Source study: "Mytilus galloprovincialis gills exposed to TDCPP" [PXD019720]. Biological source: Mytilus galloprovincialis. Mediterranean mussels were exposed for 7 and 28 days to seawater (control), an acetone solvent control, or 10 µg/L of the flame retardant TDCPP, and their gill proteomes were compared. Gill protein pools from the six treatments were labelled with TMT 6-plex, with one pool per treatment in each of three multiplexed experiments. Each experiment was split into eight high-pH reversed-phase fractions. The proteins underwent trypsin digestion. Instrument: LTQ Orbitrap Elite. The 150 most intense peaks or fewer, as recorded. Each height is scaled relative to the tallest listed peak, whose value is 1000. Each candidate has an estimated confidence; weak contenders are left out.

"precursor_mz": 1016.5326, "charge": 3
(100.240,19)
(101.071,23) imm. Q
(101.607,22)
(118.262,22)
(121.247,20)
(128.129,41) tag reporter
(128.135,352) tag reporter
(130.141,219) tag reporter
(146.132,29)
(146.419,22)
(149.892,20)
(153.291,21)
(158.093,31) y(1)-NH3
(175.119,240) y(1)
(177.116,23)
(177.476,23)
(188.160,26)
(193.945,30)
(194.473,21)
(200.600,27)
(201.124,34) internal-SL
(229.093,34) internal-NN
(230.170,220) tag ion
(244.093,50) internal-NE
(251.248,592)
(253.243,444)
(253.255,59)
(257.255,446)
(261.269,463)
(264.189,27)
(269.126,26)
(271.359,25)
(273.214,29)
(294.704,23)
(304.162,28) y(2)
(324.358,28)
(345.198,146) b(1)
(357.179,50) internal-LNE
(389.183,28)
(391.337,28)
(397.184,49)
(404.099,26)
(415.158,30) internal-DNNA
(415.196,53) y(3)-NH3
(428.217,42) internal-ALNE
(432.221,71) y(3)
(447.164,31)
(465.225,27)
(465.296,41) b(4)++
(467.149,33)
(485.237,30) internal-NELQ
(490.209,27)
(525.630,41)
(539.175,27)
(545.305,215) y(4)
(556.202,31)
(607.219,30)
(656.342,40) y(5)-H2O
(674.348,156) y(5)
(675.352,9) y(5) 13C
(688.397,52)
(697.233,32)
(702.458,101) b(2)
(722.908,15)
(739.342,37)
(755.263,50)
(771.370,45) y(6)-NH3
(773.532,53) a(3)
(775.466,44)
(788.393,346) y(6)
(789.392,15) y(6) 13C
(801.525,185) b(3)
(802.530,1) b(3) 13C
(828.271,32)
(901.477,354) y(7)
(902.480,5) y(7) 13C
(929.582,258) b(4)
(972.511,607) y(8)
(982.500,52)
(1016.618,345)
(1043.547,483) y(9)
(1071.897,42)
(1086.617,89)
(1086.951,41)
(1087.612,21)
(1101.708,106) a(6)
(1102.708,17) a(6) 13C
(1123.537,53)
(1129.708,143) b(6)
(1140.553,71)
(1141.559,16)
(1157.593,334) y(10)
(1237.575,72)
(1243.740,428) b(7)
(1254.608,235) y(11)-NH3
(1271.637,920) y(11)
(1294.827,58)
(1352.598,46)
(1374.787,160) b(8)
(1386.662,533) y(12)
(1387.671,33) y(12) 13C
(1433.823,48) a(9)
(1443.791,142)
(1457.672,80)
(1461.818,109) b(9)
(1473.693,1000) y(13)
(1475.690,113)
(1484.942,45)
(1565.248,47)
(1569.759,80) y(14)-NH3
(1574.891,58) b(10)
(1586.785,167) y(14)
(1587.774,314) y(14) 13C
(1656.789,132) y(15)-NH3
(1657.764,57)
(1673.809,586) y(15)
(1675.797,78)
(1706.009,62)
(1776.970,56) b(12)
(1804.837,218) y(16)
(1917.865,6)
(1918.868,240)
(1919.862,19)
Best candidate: (tmt)-DK(tmt)VQSLNMSLSDNNAALNELQER
Confidence: 0.99
Modifications: a TMT 6/10/11-plex tag on the N-terminus and a TMT 6/10/11-plex tag on K2
Molecular formula: C121[13C]8H217N35[15N]2O45S
Calculated monoisotopic mass: 3046.5759 Da
Precursor mass error: +0.0 ppm
Explained intensity: 68%
Bond coverage: 21 of 22
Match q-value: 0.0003
Observed mass: 3046.576 Da
Order not fixed by the main ion series: S5-L6